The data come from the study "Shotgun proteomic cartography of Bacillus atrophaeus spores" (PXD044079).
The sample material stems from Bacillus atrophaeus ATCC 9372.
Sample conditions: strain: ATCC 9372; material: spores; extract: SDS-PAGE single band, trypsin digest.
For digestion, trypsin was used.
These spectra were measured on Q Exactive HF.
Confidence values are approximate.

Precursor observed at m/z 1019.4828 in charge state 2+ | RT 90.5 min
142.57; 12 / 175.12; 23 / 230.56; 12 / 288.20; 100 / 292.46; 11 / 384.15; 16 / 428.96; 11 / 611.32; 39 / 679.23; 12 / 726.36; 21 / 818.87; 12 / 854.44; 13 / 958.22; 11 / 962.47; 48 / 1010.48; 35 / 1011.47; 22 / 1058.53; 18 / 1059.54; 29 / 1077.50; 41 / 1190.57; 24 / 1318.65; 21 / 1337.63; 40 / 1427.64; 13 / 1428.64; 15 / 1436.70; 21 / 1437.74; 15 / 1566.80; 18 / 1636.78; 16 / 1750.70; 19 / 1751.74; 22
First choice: ENSAAEVFIDHVDHADIR [99%]
Molecular formula: C87H132N26O31 | Theoretical neutral mass: 2036.9552 Da | Intensity explained: 63% | Bonds covered: 10 of 17 | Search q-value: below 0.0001 | Protein: Oxidoreductase associated to oxygen stress (BATR1942_02110, A0ABN3Z628) | Protein positions: 27-44 | Precursor neutral mass: 2036.951 Da | Stretches of unproven order: E1-S3, A5-V7, H11-V12, H14-D16
Peak identities: 175.12 y1, 288.20 y2, 611.32 y5, 726.36 y6, 962.47 y8, 1077.50 y9, 1190.57 y10, 1337.63 y11, 1636.78 y14, 854.44 y15²⁺, 1427.64 b13, 384.15 b4-H2O, 1010.48 prec-H2O²⁺, 1428.64 b13 iso1